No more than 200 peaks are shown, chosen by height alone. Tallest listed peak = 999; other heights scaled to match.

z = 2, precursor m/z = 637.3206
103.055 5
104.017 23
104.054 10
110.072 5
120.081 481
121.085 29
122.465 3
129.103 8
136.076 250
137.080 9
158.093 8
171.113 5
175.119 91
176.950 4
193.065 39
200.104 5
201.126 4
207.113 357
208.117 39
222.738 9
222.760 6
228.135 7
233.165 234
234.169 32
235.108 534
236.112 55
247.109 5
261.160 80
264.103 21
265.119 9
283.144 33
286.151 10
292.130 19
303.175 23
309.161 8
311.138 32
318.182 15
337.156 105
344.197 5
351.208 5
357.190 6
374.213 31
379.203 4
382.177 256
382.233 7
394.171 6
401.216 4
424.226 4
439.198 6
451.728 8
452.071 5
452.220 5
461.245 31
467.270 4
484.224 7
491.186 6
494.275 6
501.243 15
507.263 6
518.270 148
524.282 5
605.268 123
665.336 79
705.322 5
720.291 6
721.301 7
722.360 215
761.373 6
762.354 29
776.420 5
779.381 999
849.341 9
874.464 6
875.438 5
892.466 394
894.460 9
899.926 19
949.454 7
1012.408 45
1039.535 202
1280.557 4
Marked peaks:
ion	m/z
y1 +R	175.12
y2 +Q	303.18
y3 +A	374.21
y4 +S	461.25
y5 +G	518.27
y6 +F	665.34
y7 +G	722.36
y8 +G	779.38
y9 +L	892.47
y10 +F	1039.54
b2 +AY	235.11
b3 +F	382.18
y1-NH3	158.09
y2-NH3	286.15
y3-NH3	357.19
y5-NH3	501.24
y8-H2O	761.37
y8-NH3	762.35
y9-NH3	875.44
a2	207.11
int LG	171.11
int AQ	200.10
int LGG	228.14
int FL-CO	233.17
int FL	261.16
int YF-CO	283.14
int FGS	292.13
int YF	311.14
int FLG	318.18
int YFL	424.23
imm. F	120.08
imm. Y	136.08
imm. F+i	121.09
imm. Y+i	137.08
a2+i	208.12
int FL-CO+i	234.17
b2+i	236.11
Proposed peptides:
* AYFLGGFGSAQR (very high, 99%)
Modified residues: none; Elemental formula: C59H84N16O16; Intensity explained: 89%; Bond coverage: 10 of 11; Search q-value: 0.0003; Protein match: Serine/threonine-protein phosphatase 2A activator (SMACR_03446, A0A8S8ZVF7); Residues: 279-290; Observed mass: 1272.627 Da

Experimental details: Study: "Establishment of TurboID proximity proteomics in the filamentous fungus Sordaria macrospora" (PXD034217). Species sampled: Sordaria macrospora. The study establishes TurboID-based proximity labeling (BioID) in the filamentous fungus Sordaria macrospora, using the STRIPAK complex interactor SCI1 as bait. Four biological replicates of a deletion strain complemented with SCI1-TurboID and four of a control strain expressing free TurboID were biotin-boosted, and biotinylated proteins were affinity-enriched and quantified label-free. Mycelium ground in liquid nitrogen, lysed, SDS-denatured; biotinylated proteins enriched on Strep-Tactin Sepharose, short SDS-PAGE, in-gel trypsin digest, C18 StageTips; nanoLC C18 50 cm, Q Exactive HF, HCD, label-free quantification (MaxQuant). Conditions of this sample: material: mycelium; medium: Sordaria Westergaard's medium with 50 nM biotin and 40 mg/L arginine; time: 4 days growth; treatment: biotin boost 10 µM, 30 min; extract: biotin affinity purification (Strep-Tactin). Proteolysis: trypsin. The instrument used was Q Exactive HF. Multiply charged fragments may be listed at their singly charged m/z, since the data were charge-deconvoluted.